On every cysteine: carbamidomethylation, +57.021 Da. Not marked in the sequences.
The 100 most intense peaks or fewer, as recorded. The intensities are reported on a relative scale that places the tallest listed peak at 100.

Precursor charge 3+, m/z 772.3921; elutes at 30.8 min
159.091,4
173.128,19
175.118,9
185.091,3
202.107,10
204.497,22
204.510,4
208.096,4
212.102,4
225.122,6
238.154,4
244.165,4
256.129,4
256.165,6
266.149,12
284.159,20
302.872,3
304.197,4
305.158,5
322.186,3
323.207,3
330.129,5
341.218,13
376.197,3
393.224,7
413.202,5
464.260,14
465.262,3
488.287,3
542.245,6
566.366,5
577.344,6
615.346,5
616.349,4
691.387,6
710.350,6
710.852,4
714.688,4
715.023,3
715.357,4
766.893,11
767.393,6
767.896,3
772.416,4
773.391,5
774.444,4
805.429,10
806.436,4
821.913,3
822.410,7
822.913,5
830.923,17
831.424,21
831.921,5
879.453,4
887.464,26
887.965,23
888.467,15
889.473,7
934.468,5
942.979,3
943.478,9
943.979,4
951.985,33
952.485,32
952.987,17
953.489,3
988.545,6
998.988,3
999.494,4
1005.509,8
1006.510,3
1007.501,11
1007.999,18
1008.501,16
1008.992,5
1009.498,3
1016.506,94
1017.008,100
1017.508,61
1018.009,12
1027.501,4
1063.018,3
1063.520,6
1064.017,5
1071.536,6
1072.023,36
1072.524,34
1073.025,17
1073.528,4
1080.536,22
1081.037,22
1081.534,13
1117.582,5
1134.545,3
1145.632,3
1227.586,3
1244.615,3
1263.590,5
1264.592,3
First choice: [Acetyl]-LQEEIQLREEAENNLAAFR
Probability: 90%
PTMs: acetylation on the N-terminus
Molecular formula: C99H159N29O35
Theoretical neutral mass: 2314.1553 Da
Bonds covered: 18 of 18
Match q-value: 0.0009
Source protein: Desmin (Des, P31001)
Protein positions: 193-211
Residues whose order the peaks leave open: none
Explained peaks: y1 175.12; y2 322.19; y3 393.22; y4 464.26; y5 577.34; y6 691.39; y7 805.43; y8 934.47; y9 1005.51; y10 1134.55; y11 1263.59; y12^2 710.35; y13^2 766.89; y14^2 830.92; y15^2 887.46; y16^2 951.99; y17^2 1016.51; y18^2 1080.54; b2 284.16; b3 413.20; b4 542.25; y2-17 305.16; y3-17 376.20; y14-18^2 821.91; y14-17^2 822.41; y16-18^2 942.98; y16-17^2 943.48; y17-18^2 1007.50; y17-17^2 1008.00; y18-18^2 1071.54; y18-17^2 1072.02; b2-18 266.15; a2 256.17; internal EEA 330.13; y4 iso1 465.26; y12^2 iso1 710.85; y13^2 iso1 767.39; y13^2 iso2 767.90; y7 iso1 806.44; y14-17^2 iso1 822.91; y14^2 iso1 831.42; y14^2 iso2 831.92; y15^2 iso1 887.97; y15^2 iso2 888.47; y16-17^2 iso1 943.98; y16^2 iso1 952.49; y16^2 iso2 952.99; y16^2 iso3 953.49; y9 iso1 1006.51; y17-17^2 iso1 1008.50; y17^2 iso1 1017.01; y17^2 iso2 1017.51; y17^2 iso3 1018.01; y18-17^2 iso1 1072.52; y18-17^2 iso2 1073.03; y18-17^2 iso3 1073.53; y18^2 iso1 1081.04; y18^2 iso2 1081.53; y11 iso1 1264.59

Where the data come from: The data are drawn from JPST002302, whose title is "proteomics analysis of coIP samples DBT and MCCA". The sample is from Mus musculus. The sample: genotype: wild type; treatment: anti-MCCA antibody pull-down. Cleavage enzyme: trypsin. Setup: Q Exactive, HCD.